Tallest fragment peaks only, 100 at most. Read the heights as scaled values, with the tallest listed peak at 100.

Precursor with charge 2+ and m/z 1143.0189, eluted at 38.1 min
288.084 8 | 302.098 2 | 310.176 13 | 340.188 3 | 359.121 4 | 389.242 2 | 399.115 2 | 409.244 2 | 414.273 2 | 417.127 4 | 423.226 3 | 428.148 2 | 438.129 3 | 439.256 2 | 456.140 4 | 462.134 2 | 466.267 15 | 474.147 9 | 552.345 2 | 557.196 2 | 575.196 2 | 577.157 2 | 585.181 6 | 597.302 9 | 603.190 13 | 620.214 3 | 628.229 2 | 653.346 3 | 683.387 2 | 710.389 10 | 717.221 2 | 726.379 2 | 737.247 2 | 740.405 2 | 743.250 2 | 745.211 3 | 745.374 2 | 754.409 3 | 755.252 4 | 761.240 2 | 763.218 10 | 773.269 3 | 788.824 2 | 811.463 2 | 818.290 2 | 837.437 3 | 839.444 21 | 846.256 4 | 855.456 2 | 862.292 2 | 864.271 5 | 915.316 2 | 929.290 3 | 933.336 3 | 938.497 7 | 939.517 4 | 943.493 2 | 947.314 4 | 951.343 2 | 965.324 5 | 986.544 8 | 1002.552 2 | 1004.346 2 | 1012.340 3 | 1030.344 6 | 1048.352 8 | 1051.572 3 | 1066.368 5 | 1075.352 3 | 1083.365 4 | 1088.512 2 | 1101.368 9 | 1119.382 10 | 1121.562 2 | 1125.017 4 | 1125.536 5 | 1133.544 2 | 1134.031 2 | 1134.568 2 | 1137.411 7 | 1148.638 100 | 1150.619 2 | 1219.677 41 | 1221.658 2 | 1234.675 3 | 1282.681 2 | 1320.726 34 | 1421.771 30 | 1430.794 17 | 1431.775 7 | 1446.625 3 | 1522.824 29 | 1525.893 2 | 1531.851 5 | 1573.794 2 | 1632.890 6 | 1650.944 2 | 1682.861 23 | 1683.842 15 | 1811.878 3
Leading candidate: DAN[+0.9840]GDEC[+57.0215]TTTAPLVELMGVYK
Certainty: 95%
Modified residues: deamidation on N3 and carbamidomethylation on C7; Share of listed intensity explained: 69%; Bond coverage: 17 of 20; Protein match: Putative lipoprotein MlpA (mlpA, P38371); Taxon: Myxococcus xanthus
Fragment ions:
  288.08 int N[+0.9840]GD
  302.10 b3
  310.18 y2
  359.12 b4
  409.24 y3
  417.13 int N[+0.9840]GDE
  439.26 int PLVE
  456.14 b5-18
  466.27 y4
  474.15 b5
  575.20 a6
  585.18 b6-18
  597.30 y5
  603.19 b6
  710.39 y6
  745.21 b7-18
  763.22 b7
  839.44 y7
  846.26 b8-18
  864.27 b8
  938.50 y8
  947.31 b9-18
  965.32 b9
  1048.35 b10-18
  1051.57 y9
  1066.37 b10
  1119.38 b11-18
  1134.03 parent-18^2
  1137.41 b11
  1148.64 y10
  1219.68 y11
  1320.73 y12
  1421.77 y13
  1446.63 b14
  1522.82 y14
  1682.86 y15
  1811.88 y16

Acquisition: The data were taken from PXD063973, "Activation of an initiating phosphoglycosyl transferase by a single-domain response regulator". The sample originates from Myxococcus xanthus DK 1622. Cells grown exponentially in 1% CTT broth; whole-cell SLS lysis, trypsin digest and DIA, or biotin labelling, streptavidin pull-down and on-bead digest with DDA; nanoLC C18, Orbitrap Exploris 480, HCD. Sample conditions: strain: DK1622 background; material: cells. The peptides come from proteins digested with trypsin. Fragmentation by HCD; spectra measured on Orbitrap Exploris 480.